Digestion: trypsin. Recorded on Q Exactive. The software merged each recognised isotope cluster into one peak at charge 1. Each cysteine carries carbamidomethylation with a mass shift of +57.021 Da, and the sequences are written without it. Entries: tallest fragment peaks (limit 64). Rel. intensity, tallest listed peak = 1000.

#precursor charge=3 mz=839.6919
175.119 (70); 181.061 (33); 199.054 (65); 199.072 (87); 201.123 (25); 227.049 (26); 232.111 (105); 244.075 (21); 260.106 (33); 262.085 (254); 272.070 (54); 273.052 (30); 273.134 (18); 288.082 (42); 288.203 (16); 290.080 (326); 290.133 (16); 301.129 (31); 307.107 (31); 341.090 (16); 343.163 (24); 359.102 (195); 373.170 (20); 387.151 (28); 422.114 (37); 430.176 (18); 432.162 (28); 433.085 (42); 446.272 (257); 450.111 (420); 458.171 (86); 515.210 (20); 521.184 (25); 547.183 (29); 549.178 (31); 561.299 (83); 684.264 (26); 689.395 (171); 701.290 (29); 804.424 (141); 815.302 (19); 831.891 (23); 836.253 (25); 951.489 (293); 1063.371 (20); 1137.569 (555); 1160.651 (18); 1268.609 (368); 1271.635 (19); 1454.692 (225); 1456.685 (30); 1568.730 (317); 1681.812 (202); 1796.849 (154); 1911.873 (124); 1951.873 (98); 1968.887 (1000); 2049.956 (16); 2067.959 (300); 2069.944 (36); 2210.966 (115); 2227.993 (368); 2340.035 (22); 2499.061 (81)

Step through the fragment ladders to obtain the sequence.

A neutral mass of 2516.054 Da follows from the precursor at m/z 839.6919 with charge 3+.

y ions: C-terminus first, starting mass water plus a proton (19.018):
y1 175.119: +156.101 = R
y2 288.203: +113.084 = L/I
y4 446.272: +158.069 = possibly A + S, or G + T
y5 561.299: +115.027 = D
y6 689.395: +128.096 = K
y7 804.424: +115.029 = D
y8 951.489: +147.065 = F
y9 1137.569: +186.080 = W
y10 1268.609: +131.040 = M
y11 1454.692: +186.083 = W
y12 1568.730: +114.038 = N
y13 1681.812: +113.082 = L/I
y14 1796.849: +115.037 = D
y15 1911.873: +115.024 = D
y16 1968.887: +57.014 = G
y17 2067.959: +99.072 = V
y18 2227.993: +160.034 = C(+57.02)
From the final y ion to the full peptide (MH+): 289.07 = possibly C(+57.02) + E

In the b series, reading runs from the N-terminus and begins at a proton (1.007):
b2 290.080: +289.073 = possibly C(+57.02) + E
b3 450.111: +160.031 = C(+57.02)
b4 549.178: +99.067 = V
b? 836.253: +287.075 = a stretch of undetermined residues
b? 1063.371: +227.118 = possibly L/I + N, or Q + V

These singly charged ions give only part of the sequence: [289.073]CVGDDLNWMWFDKD[158.069]LR. I and L are not distinguished.

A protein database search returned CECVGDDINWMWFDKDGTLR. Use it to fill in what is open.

Gap 289.073 -> C(+57.02)E (289.073)
Gap 158.069 -> GT (158.069)
Peptide mass: 2516.056 Da (calculated).

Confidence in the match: 0.99
Peak annotations: y(1)+ at 175.119, int CV-CO at 232.111, int CV at 260.106, a(2)+ at 262.085, b(2)-H2O+ at 272.070, int NW-CO at 273.134, int GDD at 288.082, y(2)+ at 288.203, b(2)+ at 290.080, int NW at 301.129, int DIN at 343.163, int VGDD at 387.151, a(3)+ at 422.114, y(4)+ at 446.272, b(3)+ at 450.111, a(4)+ at 521.184, b(4)+ at 549.178, y(5)+ at 561.299, y(6)+ at 689.395, y(7)+ at 804.424, b(7)+ at 836.253, y(8)+ at 951.489, b(9)+ at 1063.371, y(9)+ at 1137.569, y(10)+ at 1268.609, y(11)+ at 1454.692, y(12)+ at 1568.730, y(13)+ at 1681.812, y(14)+ at 1796.849, y(15)+ at 1911.873, y(16)-NH3+ at 1951.873, y(16)+ at 1968.887, y(17)-H2O+ at 2049.956, y(17)+ at 2067.959, y(18)-NH3+ at 2210.966, y(18)+ at 2227.993